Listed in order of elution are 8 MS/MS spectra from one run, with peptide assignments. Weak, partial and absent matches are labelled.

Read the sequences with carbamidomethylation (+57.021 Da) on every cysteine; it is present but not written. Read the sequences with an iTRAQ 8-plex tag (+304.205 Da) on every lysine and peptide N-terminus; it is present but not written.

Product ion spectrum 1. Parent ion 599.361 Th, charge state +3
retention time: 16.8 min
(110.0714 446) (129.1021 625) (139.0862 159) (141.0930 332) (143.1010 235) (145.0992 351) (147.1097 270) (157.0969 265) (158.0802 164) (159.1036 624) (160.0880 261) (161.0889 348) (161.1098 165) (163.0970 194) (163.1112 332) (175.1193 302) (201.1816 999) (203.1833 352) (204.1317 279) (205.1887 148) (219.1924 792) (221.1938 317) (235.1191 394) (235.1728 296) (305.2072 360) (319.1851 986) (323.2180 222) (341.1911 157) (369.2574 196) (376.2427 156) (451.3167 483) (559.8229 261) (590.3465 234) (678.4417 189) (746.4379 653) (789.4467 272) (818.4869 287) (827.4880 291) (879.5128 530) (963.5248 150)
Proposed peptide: KHEDNLK
Estimated confidence: 90%
Molecular formula: C58[13C]21H134N21[15N]3O22
Theoretical neutral mass: 1795.0720 Da
Explained intensity: 11%
Cleavages seen: 3 of 6
Peak annotations:
(110.0714 446) [Imm-H] (129.1021 625) [none] (139.0862 159) [none] (141.0930 332) [none] (143.1010 235) [none] (145.0992 351) [none] (147.1097 270) [none] (157.0969 265) [none] (158.0802 164) [none] (159.1036 624) [none] (160.0880 261) [none] (161.0889 348) [none] (161.1098 165) [none] (163.0970 194) [none] (163.1112 332) [none] (175.1193 302) [none] (201.1816 999) [none] (203.1833 352) [none] (204.1317 279) [none] (205.1887 148) [none] (219.1924 792) [none] (221.1938 317) [none] (235.1191 394) [none] (235.1728 296) [none] (305.2072 360) [none] (319.1851 986) [none] (323.2180 222) [none] (341.1911 157) [none] (369.2574 196) [b1++] (376.2427 156) [none] (451.3167 483) [y1] (559.8229 261) [b4++] (590.3465 234) [none] (678.4417 189) [y3] (746.4379 653) [none] (789.4467 272) [none] (818.4869 287) [none] (827.4880 291) [none] (879.5128 530) [none] (963.5248 150) [none]

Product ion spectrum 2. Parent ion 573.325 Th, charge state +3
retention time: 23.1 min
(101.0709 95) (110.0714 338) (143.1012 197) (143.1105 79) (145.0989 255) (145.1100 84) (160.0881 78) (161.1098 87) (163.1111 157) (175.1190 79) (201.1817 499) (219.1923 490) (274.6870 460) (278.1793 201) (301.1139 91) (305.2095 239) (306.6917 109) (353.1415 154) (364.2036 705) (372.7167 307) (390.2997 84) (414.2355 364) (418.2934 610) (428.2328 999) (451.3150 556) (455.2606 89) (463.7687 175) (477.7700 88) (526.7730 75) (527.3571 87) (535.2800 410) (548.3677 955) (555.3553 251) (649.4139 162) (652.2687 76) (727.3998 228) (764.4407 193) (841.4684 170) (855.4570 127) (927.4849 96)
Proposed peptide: LHGDQVDTPK
Estimated confidence: 99%
Molecular formula: C61[13C]14H124N20[15N]2O23
Theoretical neutral mass: 1716.9620 Da
Explained intensity: 67%
Cleavages seen: 9 of 9
Peak annotations:
(101.0709 95) [Imm-Q] (110.0714 338) [Imm-H] (143.1012 197) [none] (143.1105 79) [none] (145.0989 255) [none] (145.1100 84) [none] (160.0881 78) [none] (161.1098 87) [none] (163.1111 157) [none] (175.1190 79) [none] (201.1817 499) [none] (219.1923 490) [none] (274.6870 460) [y2++] (278.1793 201) [b2++] (301.1139 91) [internal GDQ] (305.2095 239) [tag ion] (306.6917 109) [b3++] (353.1415 154) [none] (364.2036 705) [b4++] (372.7167 307) [none] (390.2997 84) [a1] (414.2355 364) [none] (418.2934 610) [b1] (428.2328 999) [b5++] (451.3150 556) [y1] (455.2606 89) [none] (463.7687 175) [none] (477.7700 88) [b6++] (526.7730 75) [none] (527.3571 87) [a2] (535.2800 410) [b7++] (548.3677 955) [y2] (555.3553 251) [b2] (649.4139 162) [y3] (652.2687 76) [none] (727.3998 228) [b4] (764.4407 193) [y4] (841.4684 170) [none] (855.4570 127) [b5] (927.4849 96) [none]

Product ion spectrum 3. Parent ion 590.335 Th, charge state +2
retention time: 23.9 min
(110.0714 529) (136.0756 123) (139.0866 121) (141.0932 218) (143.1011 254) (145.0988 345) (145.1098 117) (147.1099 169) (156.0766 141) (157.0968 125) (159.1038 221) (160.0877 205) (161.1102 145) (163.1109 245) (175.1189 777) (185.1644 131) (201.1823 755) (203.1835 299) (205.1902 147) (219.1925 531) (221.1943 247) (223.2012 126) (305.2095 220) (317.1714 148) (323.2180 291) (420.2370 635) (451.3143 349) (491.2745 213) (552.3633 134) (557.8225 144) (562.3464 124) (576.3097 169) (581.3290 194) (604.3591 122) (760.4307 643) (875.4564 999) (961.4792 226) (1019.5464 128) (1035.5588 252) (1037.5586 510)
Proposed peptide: DALNTVSR
Estimated confidence: 90%
Molecular formula: C42[13C]7H86N15[15N]O17
Theoretical neutral mass: 1178.6562 Da
Explained intensity: 26%
Cleavages seen: 4 of 7
Peak annotations:
(110.0714 529) [none] (136.0756 123) [none] (139.0866 121) [none] (141.0932 218) [none] (143.1011 254) [none] (145.0988 345) [none] (145.1098 117) [none] (147.1099 169) [none] (156.0766 141) [none] (157.0968 125) [none] (159.1038 221) [none] (160.0877 205) [none] (161.1102 145) [none] (163.1109 245) [none] (175.1189 777) [y1] (185.1644 131) [none] (201.1823 755) [none] (203.1835 299) [none] (205.1902 147) [none] (219.1925 531) [none] (221.1943 247) [none] (223.2012 126) [none] (305.2095 220) [tag ion] (317.1714 148) [none] (323.2180 291) [none] (420.2370 635) [b1] (451.3143 349) [none] (491.2745 213) [b2] (552.3633 134) [none] (557.8225 144) [none] (562.3464 124) [none] (576.3097 169) [y5] (581.3290 194) [precursor-H2O++] (604.3591 122) [b3] (760.4307 643) [y7] (875.4564 999) [none] (961.4792 226) [none] (1019.5464 128) [none] (1035.5588 252) [none] (1037.5586 510) [none]

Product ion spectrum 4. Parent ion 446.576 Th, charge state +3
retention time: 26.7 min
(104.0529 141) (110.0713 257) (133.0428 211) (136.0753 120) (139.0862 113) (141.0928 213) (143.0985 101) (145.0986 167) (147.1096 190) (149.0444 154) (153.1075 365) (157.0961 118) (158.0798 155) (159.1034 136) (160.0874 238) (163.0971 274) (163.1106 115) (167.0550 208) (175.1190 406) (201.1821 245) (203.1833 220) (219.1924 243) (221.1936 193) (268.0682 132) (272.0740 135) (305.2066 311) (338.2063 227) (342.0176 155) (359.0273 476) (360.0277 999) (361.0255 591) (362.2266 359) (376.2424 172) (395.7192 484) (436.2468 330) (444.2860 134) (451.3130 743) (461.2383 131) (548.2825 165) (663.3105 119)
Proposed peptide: RVDDMIER
Estimated confidence: 98%
Molecular formula: C48[13C]7H96N17[15N]O18S
Theoretical neutral mass: 1336.7076 Da
Explained intensity: 16%
Cleavages seen: 4 of 7
Peak annotations:
(104.0529 141) [Imm-M] (110.0713 257) [none] (133.0428 211) [none] (136.0753 120) [none] (139.0862 113) [none] (141.0928 213) [none] (143.0985 101) [none] (145.0986 167) [none] (147.1096 190) [none] (149.0444 154) [none] (153.1075 365) [none] (157.0961 118) [none] (158.0798 155) [none] (159.1034 136) [none] (160.0874 238) [none] (163.0971 274) [none] (163.1106 115) [none] (167.0550 208) [none] (175.1190 406) [y1] (201.1821 245) [none] (203.1833 220) [none] (219.1924 243) [none] (221.1936 193) [none] (268.0682 132) [none] (272.0740 135) [none] (305.2066 311) [none] (338.2063 227) [b3++] (342.0176 155) [none] (359.0273 476) [none] (360.0277 999) [none] (361.0255 591) [none] (362.2266 359) [none] (376.2424 172) [none] (395.7192 484) [b4++] (436.2468 330) [none] (444.2860 134) [none] (451.3130 743) [none] (461.2383 131) [b5++] (548.2825 165) [y4] (663.3105 119) [y5]

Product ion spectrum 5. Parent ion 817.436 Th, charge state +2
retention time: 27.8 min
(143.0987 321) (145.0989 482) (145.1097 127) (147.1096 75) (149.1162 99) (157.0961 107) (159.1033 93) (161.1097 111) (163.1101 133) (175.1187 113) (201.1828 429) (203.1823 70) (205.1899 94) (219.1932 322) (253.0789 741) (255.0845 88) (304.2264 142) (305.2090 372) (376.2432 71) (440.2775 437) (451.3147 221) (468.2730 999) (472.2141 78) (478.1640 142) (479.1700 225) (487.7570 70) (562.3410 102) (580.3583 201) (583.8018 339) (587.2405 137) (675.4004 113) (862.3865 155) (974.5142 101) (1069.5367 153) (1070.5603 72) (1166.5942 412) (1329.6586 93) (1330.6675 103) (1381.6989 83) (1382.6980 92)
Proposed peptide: YPPYNDEK
Estimated confidence: 95%
Molecular formula: C61[13C]14H112N16[15N]2O22
Theoretical neutral mass: 1632.8609 Da
Explained intensity: 41%
Cleavages seen: 4 of 7
Peak annotations:
(143.0987 321) [none] (145.0989 482) [none] (145.1097 127) [none] (147.1096 75) [none] (149.1162 99) [none] (157.0961 107) [none] (159.1033 93) [none] (161.1097 111) [none] (163.1101 133) [none] (175.1187 113) [none] (201.1828 429) [none] (203.1823 70) [none] (205.1899 94) [none] (219.1932 322) [none] (253.0789 741) [none] (255.0845 88) [none] (304.2264 142) [none] (305.2090 372) [tag ion] (376.2432 71) [none] (440.2775 437) [a1] (451.3147 221) [y1] (468.2730 999) [b1] (472.2141 78) [internal PPYN] (478.1640 142) [none] (479.1700 225) [none] (487.7570 70) [none] (562.3410 102) [y2-H2O] (580.3583 201) [y2] (583.8018 339) [y7++] (587.2405 137) [internal PPYND] (675.4004 113) [none] (862.3865 155) [none] (974.5142 101) [none] (1069.5367 153) [y6] (1070.5603 72) [none] (1166.5942 412) [y7] (1329.6586 93) [none] (1330.6675 103) [none] (1381.6989 83) [none] (1382.6980 92) [none]

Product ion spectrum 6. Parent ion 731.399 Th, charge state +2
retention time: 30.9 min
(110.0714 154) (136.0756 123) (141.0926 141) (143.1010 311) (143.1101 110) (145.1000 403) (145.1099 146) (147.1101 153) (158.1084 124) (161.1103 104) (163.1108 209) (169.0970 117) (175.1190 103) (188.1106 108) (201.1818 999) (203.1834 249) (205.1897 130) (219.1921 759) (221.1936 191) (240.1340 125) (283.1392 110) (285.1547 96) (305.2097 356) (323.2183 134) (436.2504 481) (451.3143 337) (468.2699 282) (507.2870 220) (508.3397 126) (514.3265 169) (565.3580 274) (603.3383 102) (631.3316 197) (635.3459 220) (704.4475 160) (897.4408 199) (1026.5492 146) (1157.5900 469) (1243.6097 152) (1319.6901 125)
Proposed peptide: MAQFDNK
Estimated confidence: 99%
Molecular formula: C50[13C]14H104N16[15N]2O18S
Theoretical neutral mass: 1460.7907 Da
Explained intensity: 25%
Cleavages seen: 5 of 6
Peak annotations:
(110.0714 154) [none] (136.0756 123) [none] (141.0926 141) [none] (143.1010 311) [none] (143.1101 110) [none] (145.1000 403) [none] (145.1099 146) [none] (147.1101 153) [none] (158.1084 124) [none] (161.1103 104) [none] (163.1108 209) [none] (169.0970 117) [none] (175.1190 103) [none] (188.1106 108) [none] (201.1818 999) [none] (203.1834 249) [none] (205.1897 130) [none] (219.1921 759) [none] (221.1936 191) [none] (240.1340 125) [none] (283.1392 110) [none] (285.1547 96) [none] (305.2097 356) [tag ion] (323.2183 134) [none] (436.2504 481) [b1] (451.3143 337) [y1] (468.2699 282) [none] (507.2870 220) [b2] (508.3397 126) [none] (514.3265 169) [none] (565.3580 274) [y2] (603.3383 102) [none] (631.3316 197) [none] (635.3459 220) [b3] (704.4475 160) [none] (897.4408 199) [b5] (1026.5492 146) [y6] (1157.5900 469) [none] (1243.6097 152) [none] (1319.6901 125) [none]

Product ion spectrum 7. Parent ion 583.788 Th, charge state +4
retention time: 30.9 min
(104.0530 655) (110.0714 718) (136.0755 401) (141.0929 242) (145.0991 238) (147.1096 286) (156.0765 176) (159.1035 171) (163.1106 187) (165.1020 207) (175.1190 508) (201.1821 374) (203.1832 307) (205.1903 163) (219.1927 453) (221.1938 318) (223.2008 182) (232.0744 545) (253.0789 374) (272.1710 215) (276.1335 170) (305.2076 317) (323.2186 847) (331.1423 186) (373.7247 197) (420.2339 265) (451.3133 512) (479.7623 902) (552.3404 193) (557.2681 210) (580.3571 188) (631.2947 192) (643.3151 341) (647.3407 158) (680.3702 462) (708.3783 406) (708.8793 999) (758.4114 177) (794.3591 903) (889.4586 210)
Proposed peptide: CGHTQPQFGQFCEK
Estimated confidence: 60%
Also possible: another sequence or form (40%)
Peak annotations:
(104.0530 655) [none] (110.0714 718) [Imm-H] (136.0755 401) [none] (141.0929 242) [none] (145.0991 238) [none] (147.1096 286) [none] (156.0765 176) [none] (159.1035 171) [none] (163.1106 187) [none] (165.1020 207) [none] (175.1190 508) [none] (201.1821 374) [none] (203.1832 307) [none] (205.1903 163) [none] (219.1927 453) [none] (221.1938 318) [none] (223.2008 182) [none] (232.0744 545) [none] (253.0789 374) [none] (272.1710 215) [none] (276.1335 170) [none] (305.2076 317) [none] (323.2186 847) [none] (331.1423 186) [none] (373.7247 197) [none] (420.2339 265) [none] (451.3133 512) [y1] (479.7623 902) [none] (552.3404 193) [none] (557.2681 210) [b7++] (580.3571 188) [y2] (631.2947 192) [none] (643.3151 341) [none] (647.3407 158) [none] (680.3702 462) [none] (708.3783 406) [none] (708.8793 999) [none] (758.4114 177) [none] (794.3591 903) [none] (889.4586 210) [none]

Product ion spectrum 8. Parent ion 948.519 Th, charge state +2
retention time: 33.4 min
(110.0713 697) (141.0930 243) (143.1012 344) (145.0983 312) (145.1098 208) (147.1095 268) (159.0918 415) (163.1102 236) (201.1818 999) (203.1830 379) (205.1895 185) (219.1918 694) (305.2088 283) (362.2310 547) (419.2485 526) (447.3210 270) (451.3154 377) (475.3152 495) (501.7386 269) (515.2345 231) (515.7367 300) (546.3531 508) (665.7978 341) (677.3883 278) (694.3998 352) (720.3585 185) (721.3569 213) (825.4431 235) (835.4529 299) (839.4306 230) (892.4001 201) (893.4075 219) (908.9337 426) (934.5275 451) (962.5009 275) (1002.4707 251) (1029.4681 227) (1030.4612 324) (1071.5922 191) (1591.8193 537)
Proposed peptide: GLAMTGVHMGGEK
Estimated confidence: 99%
Molecular formula: C67[13C]14H138N22[15N]2O23S2
Theoretical neutral mass: 1895.0218 Da
Explained intensity: 37%
Cleavages seen: 9 of 12
Peak annotations:
(110.0713 697) [Imm-H] (141.0930 243) [none] (143.1012 344) [none] (145.0983 312) [none] (145.1098 208) [none] (147.1095 268) [none] (159.0918 415) [none] (163.1102 236) [none] (201.1818 999) [none] (203.1830 379) [none] (205.1895 185) [none] (219.1918 694) [none] (305.2088 283) [tag ion] (362.2310 547) [b1] (419.2485 526) [none] (447.3210 270) [a2] (451.3154 377) [y1] (475.3152 495) [b2] (501.7386 269) [none] (515.2345 231) [none] (515.7367 300) [none] (546.3531 508) [b3] (665.7978 341) [none] (677.3883 278) [b4] (694.3998 352) [y4] (720.3585 185) [none] (721.3569 213) [none] (825.4431 235) [y5] (835.4529 299) [b6] (839.4306 230) [none] (892.4001 201) [none] (893.4075 219) [none] (908.9337 426) [none] (934.5275 451) [b7] (962.5009 275) [y6] (1002.4707 251) [none] (1029.4681 227) [none] (1030.4612 324) [none] (1071.5922 191) [b8] (1591.8193 537) [none]

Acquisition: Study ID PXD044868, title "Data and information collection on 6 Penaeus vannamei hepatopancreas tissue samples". The sample is from Penaeus vannamei. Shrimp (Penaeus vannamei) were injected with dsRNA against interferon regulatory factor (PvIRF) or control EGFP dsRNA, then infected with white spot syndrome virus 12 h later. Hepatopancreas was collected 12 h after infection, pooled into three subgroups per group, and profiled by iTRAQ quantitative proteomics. Recorded for this sample: material: hepatopancreas; treatment: white spot syndrome virus infection; time: 12 h post infection. The protease here was trypsin. The measurements were made on Q Exactive HF.